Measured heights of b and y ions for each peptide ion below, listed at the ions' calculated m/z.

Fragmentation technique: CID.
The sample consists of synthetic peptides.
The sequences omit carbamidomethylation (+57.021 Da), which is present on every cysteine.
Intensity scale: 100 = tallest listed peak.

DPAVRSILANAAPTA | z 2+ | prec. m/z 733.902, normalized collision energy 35
284.1241 -- 10 [b(3)],
288.1554 -- 100 [y(3)],
359.1925 -- 19 [y(4)],
370.2085 -- 4 [b(7)++],
383.1925 -- 5 [b(4)],
430.2296 -- 7 [y(5)],
462.2691 -- 6 [b(9)++],
519.2905 -- 4 [b(10)++],
539.2936 -- 8 [b(5)],
542.8091 -- 51 [y(11)++],
544.2725 -- 22 [y(6)],
554.8091 -- 9 [b(11)++],
592.3433 -- 7 [y(12)++],
615.3097 -- 23 [y(7)],
626.3256 -- 12 [b(6)],
676.3882 -- 52 [y(14)++],
728.3937 -- 3 [y(8)],
739.4097 -- 5 [b(7)],
841.4778 -- 3 [y(9)],
852.4938 -- 21 [b(8)],
923.5309 -- 27 [b(9)],
928.5098 -- 3 [y(10)],
1037.5739 -- 15 [b(10)],
1084.6110 -- 4 [y(11)],
1108.6110 -- 16 [b(11)],
1179.6481 -- 70 [b(12)],
1183.6793 -- 4 [y(12)],
1254.7164 -- 1 [y(13)],
1377.7485 -- 1 [b(14)]

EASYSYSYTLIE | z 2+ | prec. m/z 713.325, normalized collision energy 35
261.1445 -- 43 [y(2)],
288.1190 -- 5 [b(3)],
374.2286 -- 13 [y(3)],
451.1823 -- 6 [b(4)],
475.2762 -- 41 [y(4)],
538.2144 -- 18 [b(5)],
638.3396 -- 35 [y(5)],
701.2777 -- 60 [b(6)],
725.3716 -- 40 [y(6)],
788.3098 -- 14 [b(7)],
888.4349 -- 16 [y(7)],
951.3730 -- 29 [b(8)],
975.4670 -- 15 [y(8)],
1052.4208 -- 19 [b(9)],
1138.5303 -- 6 [y(9)],
1165.5048 -- 92 [b(10)],
1225.5623 -- 2 [y(10)],
1278.5889 -- 100 [b(11)],
1296.5994 -- 1 [y(11)]

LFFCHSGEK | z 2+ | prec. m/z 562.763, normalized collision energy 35
261.1598 -- 19 [b(2)],
276.1554 -- 1 [y(2)],
279.1375 -- 1 [y(5)++],
333.1768 -- 4 [y(3)],
353.1625 -- 1 [b(5)++],
359.1529 -- 1 [y(6)++],
408.2282 -- 6 [b(3)],
420.2089 -- 12 [y(4)],
425.1892 -- 2 [b(7)++],
432.6871 -- 66 [y(7)++],
489.7105 -- 1 [b(8)++],
506.2213 -- 52 [y(8)++],
557.2678 -- 7 [y(5)],
568.2588 -- 1 [b(4)],
705.3177 -- 6 [b(5)],
717.2985 -- 32 [y(6)],
792.3497 -- 4 [b(6)],
849.3712 -- 2 [b(7)],
864.3669 -- 100 [y(7)],
978.4138 -- 11 [b(8)],
1011.4353 -- 5 [y(8)]

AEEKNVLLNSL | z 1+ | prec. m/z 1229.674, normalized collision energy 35
458.2245 -- 5 [b(4)],
559.3450 -- 2 [y(5)],
572.2675 -- 14 [b(5)],
658.4134 -- 1 [y(6)],
671.3359 -- 34 [b(6)],
772.4564 -- 3 [y(7)],
784.4199 -- 60 [b(7)],
897.5040 -- 100 [b(8)],
900.5513 -- 17 [y(8)],
1011.5469 -- 54 [b(9)],
1029.5939 -- 42 [y(9)],
1098.5790 -- 55 [b(10)],
1158.6365 -- 2 [y(10)]